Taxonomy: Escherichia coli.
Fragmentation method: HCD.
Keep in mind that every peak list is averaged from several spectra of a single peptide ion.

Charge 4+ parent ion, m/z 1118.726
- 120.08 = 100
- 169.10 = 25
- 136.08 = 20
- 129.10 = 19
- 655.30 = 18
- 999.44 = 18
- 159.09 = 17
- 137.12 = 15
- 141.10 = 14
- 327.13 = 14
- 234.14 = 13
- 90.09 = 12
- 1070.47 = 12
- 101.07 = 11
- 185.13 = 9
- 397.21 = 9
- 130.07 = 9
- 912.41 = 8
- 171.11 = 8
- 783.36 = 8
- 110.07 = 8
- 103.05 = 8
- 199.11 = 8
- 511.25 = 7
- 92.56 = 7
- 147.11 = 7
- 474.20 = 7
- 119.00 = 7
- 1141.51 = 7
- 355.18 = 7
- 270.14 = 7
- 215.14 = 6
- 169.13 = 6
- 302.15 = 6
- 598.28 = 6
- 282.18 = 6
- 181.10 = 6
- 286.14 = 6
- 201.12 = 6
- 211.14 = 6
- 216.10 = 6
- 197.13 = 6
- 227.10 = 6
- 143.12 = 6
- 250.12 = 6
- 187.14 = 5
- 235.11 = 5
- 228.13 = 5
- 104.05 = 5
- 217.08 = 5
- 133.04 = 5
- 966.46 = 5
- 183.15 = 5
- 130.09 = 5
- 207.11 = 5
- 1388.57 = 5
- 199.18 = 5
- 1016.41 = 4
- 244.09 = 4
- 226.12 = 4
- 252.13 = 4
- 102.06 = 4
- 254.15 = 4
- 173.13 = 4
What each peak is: 147.11 y1; 234.14 y2; 397.21 y3; 199.11 y3++; 511.25 y4; 598.28 y5; 655.30 y6; 783.36 y7; 912.41 y8; 999.44 y9; 1070.47 y10; 1141.51 y11; 1388.57 y13; 966.46 b9; 1016.41 b19++; 129.10 y1-H2O; 130.09 y1-NH3; 173.13 TV-CO internal; 187.14 TL-CO internal; 197.13 TL-H2O internal; 201.12 TV internal; 207.11 FS-CO internal; 215.14 TL internal; 217.08 SE internal; 235.11 FS internal; 327.13 PDN internal; 474.20 PDNF internal; 101.07 Q immonium; 102.06 E immonium; 104.05 M immonium; 110.07 H immonium; 120.08 F immonium; 133.04 C(cam) immonium; 136.08 Y immonium; 159.09 W immonium
Leading candidate: AKDGEHQTVMMGWTGDN(+0.98)GDPDNFFATLFSC(+57.02)AASEQGSNYSK
How sure: probable, 85%
Alternatives: none found
PTMs: deamidation on N17 and carbamidomethylation on C30; Monoisotopic mass: 4470.8740 Da; Matched intensity: 64%; Cleavages seen: 14 of 40; Protein: Dipeptide-binding protein (dppA, P23847); Protein positions: 421-461; Species: Escherichia coli; Order taken from the database: A1-V9, M10-D19, P20-F28, S29-C30